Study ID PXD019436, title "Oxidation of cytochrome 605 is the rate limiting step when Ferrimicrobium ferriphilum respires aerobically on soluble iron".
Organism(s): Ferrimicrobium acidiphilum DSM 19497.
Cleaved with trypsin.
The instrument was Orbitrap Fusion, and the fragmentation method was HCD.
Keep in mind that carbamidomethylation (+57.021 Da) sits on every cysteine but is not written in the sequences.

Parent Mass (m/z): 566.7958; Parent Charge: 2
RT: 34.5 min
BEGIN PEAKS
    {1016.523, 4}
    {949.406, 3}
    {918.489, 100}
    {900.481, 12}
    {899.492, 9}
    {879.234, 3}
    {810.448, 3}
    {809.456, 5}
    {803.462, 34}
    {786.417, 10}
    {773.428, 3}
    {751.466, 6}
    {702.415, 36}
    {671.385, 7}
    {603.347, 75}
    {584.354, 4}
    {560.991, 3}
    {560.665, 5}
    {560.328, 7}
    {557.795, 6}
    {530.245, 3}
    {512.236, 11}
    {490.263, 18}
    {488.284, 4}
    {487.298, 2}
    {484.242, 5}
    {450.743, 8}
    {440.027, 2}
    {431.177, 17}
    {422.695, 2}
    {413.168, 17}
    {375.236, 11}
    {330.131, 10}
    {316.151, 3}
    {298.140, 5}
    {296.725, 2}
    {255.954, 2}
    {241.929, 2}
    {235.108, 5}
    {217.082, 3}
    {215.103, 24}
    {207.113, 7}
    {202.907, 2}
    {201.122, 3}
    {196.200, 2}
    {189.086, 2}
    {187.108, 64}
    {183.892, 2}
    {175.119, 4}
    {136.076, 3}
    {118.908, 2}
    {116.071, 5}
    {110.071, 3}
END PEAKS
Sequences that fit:
* DVDTVIDSIR [0.99]
Formula: C47H81N13O19
Monoisotopic mass: 1131.5772 Da
Bond coverage: 7 of 9
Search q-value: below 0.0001
Protein match: Trigger factor (tig, A0A0D8FY46)
Residues: 138-147
Taxon: Ferrimicrobium acidiphilum
Measured neutral mass: 1131.577 Da
Specificity: one end was not made by the enzyme
Stretches of unproven order: D1-V2, S8-I9
Ions assigned:
BEGIN PEAKS
    {1016.523, 4} = unknown
    {949.406, 3} = unknown
    {918.489, 100} = y(8)
    {900.481, 12} = y(8)-H2O
    {899.492, 9} = unknown
    {879.234, 3} = unknown
    {810.448, 3} = unknown
    {809.456, 5} = unknown
    {803.462, 34} = y(7)
    {786.417, 10} = unknown
    {773.428, 3} = unknown
    {751.466, 6} = unknown
    {702.415, 36} = y(6)
    {671.385, 7} = unknown
    {603.347, 75} = y(5)
    {584.354, 4} = unknown
    {560.991, 3} = unknown
    {560.665, 5} = unknown
    {560.328, 7} = unknown
    {557.795, 6} = prec-H2O++
    {530.245, 3} = b(5)
    {512.236, 11} = b(5)-H2O
    {490.263, 18} = y(4)
    {488.284, 4} = unknown
    {487.298, 2} = unknown
    {484.242, 5} = unknown
    {450.743, 8} = y(8)-H2O++
    {440.027, 2} = unknown
    {431.177, 17} = b(4)
    {422.695, 2} = unknown
    {413.168, 17} = b(4)-H2O
    {375.236, 11} = y(3)
    {330.131, 10} = b(3)
    {316.151, 3} = int VDT
    {298.140, 5} = int VDT-H2O
    {296.725, 2} = unknown
    {255.954, 2} = unknown
    {241.929, 2} = unknown
    {235.108, 5} = unknown
    {217.082, 3} = int DT
    {215.103, 24} = b(2)
    {207.113, 7} = unknown
    {202.907, 2} = unknown
    {201.122, 3} = int TV
    {196.200, 2} = unknown
    {189.086, 2} = int DT-CO
    {187.108, 64} = a(2)
    {183.892, 2} = unknown
    {175.119, 4} = y(1)
    {136.076, 3} = unknown
    {118.908, 2} = unknown
    {116.071, 5} = unknown
    {110.071, 3} = unknown
END PEAKS